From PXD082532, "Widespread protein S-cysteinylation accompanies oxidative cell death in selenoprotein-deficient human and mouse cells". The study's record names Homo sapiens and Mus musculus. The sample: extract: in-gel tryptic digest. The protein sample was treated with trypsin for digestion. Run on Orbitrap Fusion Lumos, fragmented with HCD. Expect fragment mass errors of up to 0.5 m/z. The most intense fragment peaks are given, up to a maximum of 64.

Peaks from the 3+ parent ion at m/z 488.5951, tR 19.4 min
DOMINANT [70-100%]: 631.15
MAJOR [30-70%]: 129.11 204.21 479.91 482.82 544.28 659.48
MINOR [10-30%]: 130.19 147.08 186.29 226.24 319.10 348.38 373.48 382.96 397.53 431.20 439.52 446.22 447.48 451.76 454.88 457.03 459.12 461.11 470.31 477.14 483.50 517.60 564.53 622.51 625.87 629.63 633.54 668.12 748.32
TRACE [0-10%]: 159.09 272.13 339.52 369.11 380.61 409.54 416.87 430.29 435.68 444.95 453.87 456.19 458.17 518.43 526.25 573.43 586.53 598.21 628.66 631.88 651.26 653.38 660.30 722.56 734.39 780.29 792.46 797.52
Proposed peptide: [Acetyl]-RRPENPKPQDGK
Match confidence: fair, 65%
Runners-up: anything else - speculative, 35%
Observed mass: 1462.763 Da
Interpreted peaks:
ion	m/z
y1-H2O	129.11
y1	147.08
y2	204.21
y3	319.10
b5 2+	348.38
y4-NH3	430.29
b7 2+	461.11
precursor-H2O 3+	482.82
y5-H2O	526.25
y5	544.28
b9 2+	573.43
b10 2+	631.15
y11 2+	633.54
b11 2+	659.48
b6	792.46